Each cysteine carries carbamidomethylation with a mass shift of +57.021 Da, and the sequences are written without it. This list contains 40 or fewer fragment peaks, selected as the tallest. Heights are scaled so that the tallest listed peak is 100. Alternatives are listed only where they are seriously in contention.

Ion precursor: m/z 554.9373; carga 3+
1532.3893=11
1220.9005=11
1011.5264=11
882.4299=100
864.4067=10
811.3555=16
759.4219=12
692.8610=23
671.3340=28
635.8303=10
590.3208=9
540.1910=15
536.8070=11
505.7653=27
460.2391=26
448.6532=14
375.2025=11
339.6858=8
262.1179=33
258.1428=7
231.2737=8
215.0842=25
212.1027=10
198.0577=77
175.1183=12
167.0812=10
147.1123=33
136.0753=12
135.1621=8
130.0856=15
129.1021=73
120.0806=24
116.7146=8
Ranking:
1. MM(+15.99)NFIKPNPNPSEK (50%)
2. M(+15.99)MNFIKPNPNPSEK (45%)
The site of the modification is ambiguous.
Protein: Peptidase family M1, membrane alanine aminopeptidase (Fjoh_1191, A5FKP8)
Location: 578-591
Taxon: Flavobacterium johnsoniae
Precursor neutral mass: 1661.790 Da
Ions assigned (best match): 120.0806 is F immonium | 129.1021 is y1-H2O | 130.0856 is y1-NH3 | 147.1123 is y1 | 212.1027 is PN internal | 215.0842 is b2-CH4SO | 258.1428 is y2-H2O | 262.1179 is NF internal | 375.2025 is NFI internal | 460.2391 is y4 | 505.7653 is y9 2+ | 540.1910 is b4 | 671.3340 is y6 | 692.8610 is y12 2+ | 882.4299 is y8

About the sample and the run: The biological material was derived from Flavobacterium johnsoniae. Sample conditions: strain: CJ1827 (streptomycin-resistant derivative of ATCC 17061); material: cell lysate; medium: Casitone Yeast Extract (CYE); extract: anti-GFP co-immunoprecipitation after DSSO cross-linking. Enzymatic digestion was performed using trypsin. Spectra were acquired on Q Exactive Plus. Fragments with a clear isotope pattern were recalculated as singly charged ions.